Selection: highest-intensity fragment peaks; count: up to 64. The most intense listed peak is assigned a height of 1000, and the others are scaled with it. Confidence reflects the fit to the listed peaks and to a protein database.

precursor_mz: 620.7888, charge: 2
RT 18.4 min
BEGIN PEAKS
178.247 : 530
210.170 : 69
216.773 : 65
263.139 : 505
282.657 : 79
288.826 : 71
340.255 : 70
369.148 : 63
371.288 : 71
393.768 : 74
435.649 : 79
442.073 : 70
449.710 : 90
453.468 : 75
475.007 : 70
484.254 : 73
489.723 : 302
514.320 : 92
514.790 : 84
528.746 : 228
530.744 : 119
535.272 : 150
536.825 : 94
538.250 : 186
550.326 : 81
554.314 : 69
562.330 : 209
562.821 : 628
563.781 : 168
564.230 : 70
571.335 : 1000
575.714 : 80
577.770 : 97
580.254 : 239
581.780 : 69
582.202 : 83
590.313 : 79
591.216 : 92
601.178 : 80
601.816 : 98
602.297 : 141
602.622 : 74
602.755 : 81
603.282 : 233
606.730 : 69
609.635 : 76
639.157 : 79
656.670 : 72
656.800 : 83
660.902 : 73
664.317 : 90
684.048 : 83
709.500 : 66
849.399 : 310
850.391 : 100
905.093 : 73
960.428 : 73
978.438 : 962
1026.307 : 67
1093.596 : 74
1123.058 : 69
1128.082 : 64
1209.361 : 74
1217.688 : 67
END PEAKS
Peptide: SPGRHEGQEPF (confident)
PTMs: none; Precursor error: -0.2 ppm; Share of listed intensity explained: 29%; Backbone bonds with an ion: 6 of 10; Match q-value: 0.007; Precursor neutral mass: 1239.563 Da; Residues the ladder does not order: S1-P2, G3-H5, G7-Q8
Assigned peaks:
* 263.139 = y2
* 489.723 = b9 2+
* 528.746 = y9 2+
* 535.272 = b5
* 538.250 = b10 2+
* 664.317 = b6
* 849.399 = b8
* 960.428 = b9-H2O
* 978.438 = b9

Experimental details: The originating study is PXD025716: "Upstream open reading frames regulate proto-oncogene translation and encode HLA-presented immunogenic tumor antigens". The specimen is from Homo sapiens. Sample details: material: CD34-enriched hematopoietic progenitor cells from mobilized blood; clinical group: benign (no hematological malignancy); extract: HLA class I peptides (W6/32 immunoaffinity); method: nano-LC-MS/MS, Orbitrap Fusion Lumos, CID, positive. No protease was added before measurement. MS2 fragmentation method: CID.